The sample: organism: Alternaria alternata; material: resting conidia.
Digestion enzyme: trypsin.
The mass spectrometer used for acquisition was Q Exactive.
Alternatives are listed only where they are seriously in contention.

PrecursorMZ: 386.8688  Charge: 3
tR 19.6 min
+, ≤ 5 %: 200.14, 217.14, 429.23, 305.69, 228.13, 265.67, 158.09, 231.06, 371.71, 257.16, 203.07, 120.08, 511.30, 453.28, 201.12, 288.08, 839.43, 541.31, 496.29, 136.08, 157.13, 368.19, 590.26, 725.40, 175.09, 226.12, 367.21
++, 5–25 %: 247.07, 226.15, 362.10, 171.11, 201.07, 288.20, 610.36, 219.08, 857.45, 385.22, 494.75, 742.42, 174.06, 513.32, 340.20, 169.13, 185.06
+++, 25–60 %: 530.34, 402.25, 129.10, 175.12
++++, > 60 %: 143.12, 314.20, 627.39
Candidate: GLMDDPKNIR
Posterior probability: 0.99
Modifications: none
Chemical formula: C48H83N15O16S
Calculated monoisotopic mass: 1157.5863 Da
Bond coverage: 8 of 9
Observed mass: 1157.585 Da
Order taken from the database: G1-L2
Fragment annotation:
175.12	y1
288.20	y2
402.25	y3
530.34	y4
265.67	y4++
627.39	y5
314.20	y5++
742.42	y6
371.71	y6++
857.45	y7
429.23	y7++
494.75	y8++
171.11	b2
158.09	y1-NH3
385.22	y3-NH3
513.32	y4-NH3
257.16	y4-NH3++
610.36	y5-NH3
305.69	y5-NH3++
725.40	y6-NH3
839.43	y7-H2O
143.12	a2
200.14	int NI-CO
203.07	int DD-CO
219.08	int MD-CO
226.15	int PK
228.13	int NI
231.06	int DD
247.07	int MD
340.20	int PKN
362.10	int MDD
453.28	int PKNI